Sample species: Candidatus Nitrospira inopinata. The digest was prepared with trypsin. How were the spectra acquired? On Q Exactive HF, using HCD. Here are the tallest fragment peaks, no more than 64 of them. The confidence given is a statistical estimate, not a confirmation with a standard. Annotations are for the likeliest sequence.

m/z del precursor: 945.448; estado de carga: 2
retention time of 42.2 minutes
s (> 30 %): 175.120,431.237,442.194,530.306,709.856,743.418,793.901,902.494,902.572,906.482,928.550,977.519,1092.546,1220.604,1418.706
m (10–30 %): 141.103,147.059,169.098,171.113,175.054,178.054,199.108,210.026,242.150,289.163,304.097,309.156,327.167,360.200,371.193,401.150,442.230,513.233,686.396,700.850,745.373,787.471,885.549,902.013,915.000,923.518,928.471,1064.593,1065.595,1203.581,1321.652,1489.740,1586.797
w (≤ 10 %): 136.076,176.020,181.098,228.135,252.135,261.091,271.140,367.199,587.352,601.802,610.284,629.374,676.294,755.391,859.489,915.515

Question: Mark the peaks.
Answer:
175.120	y1 +R
289.163	y2 +N
360.200	y3 +A
431.237	y4 +A
530.306	y5 +V
629.374	y6 +V
686.396	y7 +G
743.418	y8 +G
906.482	y9 +Y
977.519	y10 +A
1092.546	y11 +D
1220.604	y12 +Q
1321.652	y13 +T
1418.706	y14 +P
709.856	y14++
1489.740	y15 +A
745.373	y15++
1586.797	y16 +P
793.901	y16++
175.054	b1 +[Carbamyl]-M
304.097	b2 +E
401.150	b3 +P
1203.581	y12-NH3
601.802	y12-H2O++
700.850	y14-H2O++
147.059	a1
141.103	int PA-CO
169.098	int PA
171.113	int VA
181.098	int PT-H2O
199.108	int PT
242.150	int VAA
309.156	int PTQ-H2O
327.167	int PTQ
367.199	int PAPT
442.194	int PTQD
513.233	int PTQDA
610.284	int PAPTQD
676.294	int PTQDAY
136.076	imm(Y)

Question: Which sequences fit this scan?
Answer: [Carbamyl]-MEPAPTQDAYGGVVAANR
Reliability: probable, 85%

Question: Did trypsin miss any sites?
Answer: The peptide contains none.

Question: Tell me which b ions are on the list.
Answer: b1, b2 and b3.